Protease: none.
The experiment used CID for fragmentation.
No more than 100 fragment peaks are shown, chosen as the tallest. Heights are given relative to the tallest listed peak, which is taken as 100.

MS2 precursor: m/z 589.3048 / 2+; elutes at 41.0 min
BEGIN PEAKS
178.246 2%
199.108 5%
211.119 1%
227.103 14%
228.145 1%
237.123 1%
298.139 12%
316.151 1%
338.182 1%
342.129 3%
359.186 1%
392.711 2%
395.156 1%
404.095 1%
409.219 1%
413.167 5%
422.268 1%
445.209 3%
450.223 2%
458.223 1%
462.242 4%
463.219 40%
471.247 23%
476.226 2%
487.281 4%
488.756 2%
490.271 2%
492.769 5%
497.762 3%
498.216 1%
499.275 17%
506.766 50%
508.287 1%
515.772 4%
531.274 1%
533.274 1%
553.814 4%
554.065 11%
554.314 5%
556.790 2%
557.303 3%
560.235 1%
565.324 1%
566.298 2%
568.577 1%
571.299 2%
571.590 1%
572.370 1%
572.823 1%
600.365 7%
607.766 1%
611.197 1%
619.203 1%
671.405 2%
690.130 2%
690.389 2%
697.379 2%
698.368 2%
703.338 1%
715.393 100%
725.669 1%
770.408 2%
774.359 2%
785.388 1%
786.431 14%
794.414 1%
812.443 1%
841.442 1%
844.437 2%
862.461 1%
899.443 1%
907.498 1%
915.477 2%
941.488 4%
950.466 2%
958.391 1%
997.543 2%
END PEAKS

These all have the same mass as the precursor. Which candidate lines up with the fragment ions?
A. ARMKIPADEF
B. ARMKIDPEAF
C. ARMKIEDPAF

The answer is B. Tally of matched b and y ions: 6 for A, 12 for B and 10 for C.

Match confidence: confident
Identified fragments: int. PE-CO = 199.108; b2-NH3 = 211.119; int. PE = 227.103; b2 = 228.145; y2 = 237.123; int. PEA = 298.139; int. DPE = 342.129; b3 = 359.186; int. DPEA = 413.167; y4-H2O = 445.209; b8-H2O^2 = 462.242; y4 = 463.219; b8^2 = 471.247; b4 = 487.281; b9-H2O^2 = 497.762; b9^2 = 506.766; y5-H2O = 560.235; a5 = 572.370; b5 = 600.365; b6-H2O = 697.379; b6-NH3 = 698.368; b6 = 715.393; b7 = 812.443; b8 = 941.488; y8 = 950.466